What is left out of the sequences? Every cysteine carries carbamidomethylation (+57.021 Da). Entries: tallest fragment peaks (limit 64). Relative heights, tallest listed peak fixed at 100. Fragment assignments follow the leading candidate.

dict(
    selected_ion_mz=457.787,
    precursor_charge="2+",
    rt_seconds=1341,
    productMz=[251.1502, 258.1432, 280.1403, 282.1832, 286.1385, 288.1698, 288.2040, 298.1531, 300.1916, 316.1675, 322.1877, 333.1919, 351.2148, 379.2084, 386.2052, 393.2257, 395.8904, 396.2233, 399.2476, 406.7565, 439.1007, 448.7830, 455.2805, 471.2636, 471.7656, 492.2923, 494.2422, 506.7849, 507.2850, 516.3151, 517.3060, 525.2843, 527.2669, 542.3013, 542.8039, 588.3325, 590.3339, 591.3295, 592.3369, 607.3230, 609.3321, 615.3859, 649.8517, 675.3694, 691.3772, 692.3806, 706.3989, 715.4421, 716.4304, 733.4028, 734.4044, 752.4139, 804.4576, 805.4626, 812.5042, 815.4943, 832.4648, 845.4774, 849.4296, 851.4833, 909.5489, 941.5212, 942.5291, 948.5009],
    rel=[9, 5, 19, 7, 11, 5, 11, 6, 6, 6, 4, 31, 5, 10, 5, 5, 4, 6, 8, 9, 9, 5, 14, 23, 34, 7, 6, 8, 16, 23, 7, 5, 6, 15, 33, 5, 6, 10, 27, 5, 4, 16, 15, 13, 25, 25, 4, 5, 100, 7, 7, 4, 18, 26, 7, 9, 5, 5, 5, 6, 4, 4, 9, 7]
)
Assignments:
| m/z | ion |
|---|---|
| 288.2040 | y(2) +LR |
| 516.3151 | y(4) +VE |
| 615.3859 | y(5) +V |
| 716.4304 | y(6) +T |
| 815.4943 | y(7) +V |
| 300.1916 | b(3) +VVT |
| 399.2476 | y(7)-H2O(2+) |
| 282.1832 | b(3)-H2O |
| 448.7830 | precursor-H2O(2+) |
Candidate sequences:
  VVTVVELR: 0.99
Mods: none | Molecular formula: C41H75N11O12 | Calculated mass: 913.5597 Da | Share of listed intensity explained: 24% | Measured neutral mass: 913.559 Da | Residues whose order the peaks leave open: V5-E6, L7-R8
Probable co-eluting peptide: ADVAAHITGTVWK, charge 3, m/z 456.91; its peaks: b(3) 286.1385, y(2) 333.1919, y(5) 590.3339, y(6) 691.3772, y(7) 804.4576, y(8) 941.5212

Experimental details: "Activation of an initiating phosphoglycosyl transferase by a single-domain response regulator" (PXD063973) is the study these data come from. Organism of origin: Myxococcus xanthus DK 1622. Experimental condition: strain: DK1622 background; material: cells. Proteolysis: trypsin. These are HCD spectra acquired on Orbitrap Exploris 480.